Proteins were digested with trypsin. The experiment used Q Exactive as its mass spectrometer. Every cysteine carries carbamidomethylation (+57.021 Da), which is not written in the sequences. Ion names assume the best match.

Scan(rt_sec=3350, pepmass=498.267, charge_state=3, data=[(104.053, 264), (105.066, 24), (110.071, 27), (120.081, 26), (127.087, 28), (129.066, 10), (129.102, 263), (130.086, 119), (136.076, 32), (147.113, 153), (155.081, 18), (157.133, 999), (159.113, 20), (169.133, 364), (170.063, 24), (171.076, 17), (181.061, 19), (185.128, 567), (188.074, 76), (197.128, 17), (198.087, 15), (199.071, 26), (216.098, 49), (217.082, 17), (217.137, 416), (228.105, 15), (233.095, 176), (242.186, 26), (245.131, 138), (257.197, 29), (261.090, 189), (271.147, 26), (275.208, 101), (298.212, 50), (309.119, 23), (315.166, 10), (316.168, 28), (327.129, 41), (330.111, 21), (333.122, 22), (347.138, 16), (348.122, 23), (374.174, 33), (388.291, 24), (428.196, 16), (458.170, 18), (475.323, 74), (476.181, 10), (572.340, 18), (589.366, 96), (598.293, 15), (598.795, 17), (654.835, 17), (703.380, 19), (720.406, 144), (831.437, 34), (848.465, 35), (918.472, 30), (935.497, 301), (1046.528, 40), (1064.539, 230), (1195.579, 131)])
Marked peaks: y1 +K = 147.11; y2 +K = 275.21; y3 +L = 388.29; y4 +S = 475.32; y5 +N = 589.37; y6 +M = 720.41; y7 +Q = 848.47; y8 +S = 935.50; y9 +E = 1064.54; y10 +M = 1195.58; y10++ = 598.29; y11++ +I = 654.84; b2 +LA = 185.13; b3 +I = 298.21; y1-H2O = 129.10; y1-NH3 = 130.09; y2-H2O = 257.20; y5-NH3 = 572.34; y6-NH3 = 703.38; y7-NH3 = 831.44; y8-NH3 = 918.47; y9-H2O = 1046.53; a2 = 157.13; int(SQ-H2O) = 198.09; int(ES-H2O) = 199.07; int(SQ) = 216.10; int(ES) = 217.08; int(IM-CO) = 217.14; int(ME-CO) = 233.10; int(LK) = 242.19; int(IM) = 245.13; int(ME) = 261.09; int(NSL) = 315.17; int(AIM) = 316.17; int(MES-H2O) = 330.11; int(MNS) = 333.12; int(SQM) = 347.14; int(MES) = 348.12; int(IME) = 374.17; int(MESQ) = 476.18; M immonium = 104.05; y10++ M+1 = 598.80
Suggested sequence: LAIMESQMNSLKK [99%]
Elemental formula: C63H113N17O20S2; Backbone bonds with an ion: 11 of 12; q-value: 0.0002